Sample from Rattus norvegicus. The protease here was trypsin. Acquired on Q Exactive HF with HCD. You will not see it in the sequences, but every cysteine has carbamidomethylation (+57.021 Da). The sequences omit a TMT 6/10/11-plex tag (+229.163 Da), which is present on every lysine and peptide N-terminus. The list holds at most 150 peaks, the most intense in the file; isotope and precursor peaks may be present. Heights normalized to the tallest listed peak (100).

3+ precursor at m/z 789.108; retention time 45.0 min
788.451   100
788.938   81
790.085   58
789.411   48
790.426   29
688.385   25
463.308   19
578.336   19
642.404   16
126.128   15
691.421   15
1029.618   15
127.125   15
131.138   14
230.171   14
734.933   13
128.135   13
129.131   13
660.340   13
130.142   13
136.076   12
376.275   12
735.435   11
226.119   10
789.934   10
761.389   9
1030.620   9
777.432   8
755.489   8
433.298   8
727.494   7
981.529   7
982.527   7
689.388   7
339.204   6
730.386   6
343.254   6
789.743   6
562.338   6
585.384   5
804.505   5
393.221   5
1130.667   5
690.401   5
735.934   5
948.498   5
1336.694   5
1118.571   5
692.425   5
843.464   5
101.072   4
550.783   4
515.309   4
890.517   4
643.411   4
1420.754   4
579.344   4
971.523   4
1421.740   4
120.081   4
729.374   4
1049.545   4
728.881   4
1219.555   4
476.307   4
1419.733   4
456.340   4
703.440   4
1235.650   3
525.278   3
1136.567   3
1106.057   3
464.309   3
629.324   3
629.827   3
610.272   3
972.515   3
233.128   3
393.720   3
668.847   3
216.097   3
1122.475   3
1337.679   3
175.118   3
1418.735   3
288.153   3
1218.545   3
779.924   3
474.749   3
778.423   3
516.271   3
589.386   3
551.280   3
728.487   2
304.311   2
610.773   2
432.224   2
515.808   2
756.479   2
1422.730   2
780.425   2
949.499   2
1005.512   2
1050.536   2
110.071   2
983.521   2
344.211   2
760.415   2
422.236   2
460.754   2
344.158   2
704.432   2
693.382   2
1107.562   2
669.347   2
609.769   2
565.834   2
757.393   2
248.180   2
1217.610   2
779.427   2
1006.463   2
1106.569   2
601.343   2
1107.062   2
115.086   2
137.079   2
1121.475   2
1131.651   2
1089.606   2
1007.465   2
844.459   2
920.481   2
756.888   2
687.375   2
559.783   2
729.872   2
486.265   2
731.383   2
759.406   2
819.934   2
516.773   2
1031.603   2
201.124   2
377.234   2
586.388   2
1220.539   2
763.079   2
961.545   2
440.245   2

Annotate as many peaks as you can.
376.275,y1+
463.308,y2+
578.336,y3+
691.421,y4+
804.505,y5+
1029.618,y7+
515.309,y7++
1130.667,y8+
565.834,y8++
343.254,b1+
688.385,b5+
948.498,b7+
1049.545,b8+
1136.567,b9+
1235.650,b10+
1336.694,b11+
1118.571,b9-H2O+
288.153,TSV internal
339.204,PQI internal
101.072,Q immonium
136.076,Y immonium
230.171,intact tag
126.128,tag reporter
127.125,tag reporter
128.135,tag reporter
129.131,tag reporter
130.142,tag reporter
131.138,tag reporter
137.079,Y immonium iso1
464.309,y2+ iso1
515.808,y7++ iso1
579.344,y3+ iso1
689.388,b5+ iso1
692.425,y4+ iso1
949.499,b7+ iso1
1030.620,y7+ iso1

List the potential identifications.
1) LSGSNPYTSVTPQIIN(+0.98)SK | almost certain

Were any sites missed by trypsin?
None.

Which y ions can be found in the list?
y1, y2, y3, y4, y5, y7 and y8.

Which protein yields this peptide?
Alpha-actinin-4 (Actn4, Q9QXQ0), residues 605 to 622 (not unique: other genes encoding it, 3).

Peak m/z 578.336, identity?
Assignment for m/z 578.336: y3+, i.e. the last 3 residues (NSK), charge 1+.